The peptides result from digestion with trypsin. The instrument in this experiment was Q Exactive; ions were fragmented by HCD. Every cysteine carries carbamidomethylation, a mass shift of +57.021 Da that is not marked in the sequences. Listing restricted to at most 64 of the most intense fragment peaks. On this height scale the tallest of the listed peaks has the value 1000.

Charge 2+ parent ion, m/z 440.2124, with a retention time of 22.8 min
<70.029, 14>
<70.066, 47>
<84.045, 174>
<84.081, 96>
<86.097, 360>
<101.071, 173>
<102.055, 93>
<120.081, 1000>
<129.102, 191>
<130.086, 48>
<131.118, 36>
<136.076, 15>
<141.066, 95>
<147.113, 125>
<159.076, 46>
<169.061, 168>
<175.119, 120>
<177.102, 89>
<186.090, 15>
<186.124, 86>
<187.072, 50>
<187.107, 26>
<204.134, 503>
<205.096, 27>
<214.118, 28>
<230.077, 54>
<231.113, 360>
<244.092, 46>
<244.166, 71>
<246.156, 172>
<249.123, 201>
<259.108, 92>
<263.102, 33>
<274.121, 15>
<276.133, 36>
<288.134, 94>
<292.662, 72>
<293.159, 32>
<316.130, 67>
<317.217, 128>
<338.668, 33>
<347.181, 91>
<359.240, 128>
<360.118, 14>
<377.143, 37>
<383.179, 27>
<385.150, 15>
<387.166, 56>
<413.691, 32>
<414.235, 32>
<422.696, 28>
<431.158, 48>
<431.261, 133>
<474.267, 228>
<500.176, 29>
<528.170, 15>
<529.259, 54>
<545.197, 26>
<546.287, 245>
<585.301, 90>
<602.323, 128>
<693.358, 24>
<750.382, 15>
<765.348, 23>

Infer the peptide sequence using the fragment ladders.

The precursor's neutral mass is 878.410 Da, given m/z 440.2124 and charge 2+.

y series (read from the C-terminus; start 19.018, water plus a proton):
y1 147.113: +128.095 = K
y2 204.134: +57.021 = G
y3 317.217: +113.083 = L/I
y4 431.261: +114.044 = N
y5 546.287: +115.026 = D
y6 693.358: +147.071 = F
y7 750.382: +57.024 = G
The whole peptide (MH+) lies 129.04 above the last y ion, matching E

Spectrum assigned to EGFDNLGK (calc. 878.413 Da). Note that the steps do not separate L from I.

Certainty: confident
Assigned peaks:
m/z 84.045: Imm-E-H2O
m/z 84.081: Imm-K-NH3
m/z 86.097: Imm-L/I
m/z 102.055: a1
m/z 120.081: Imm-F
m/z 129.102: y1-H2O
m/z 130.086: y1-NH3
m/z 147.113: y1
m/z 159.076: a2
m/z 169.061: b2-H2O
m/z 177.102: GF-CO internal
m/z 186.124: y2-H2O
m/z 187.072: b2
m/z 187.107: y2-NH3
m/z 204.134: y2
m/z 205.096: GF internal
m/z 230.077: DN internal
m/z 263.102: FD internal
m/z 316.130: b3-H2O
m/z 317.217: y3
m/z 338.668: y6-NH3^2
m/z 347.181: y6^2
m/z 377.143: FDN internal
m/z 414.235: y4-NH3
m/z 431.158: b4-H2O
m/z 431.261: y4
m/z 529.259: y5-NH3
m/z 545.197: b5-H2O
m/z 546.287: y5
m/z 693.358: y6
m/z 750.382: y7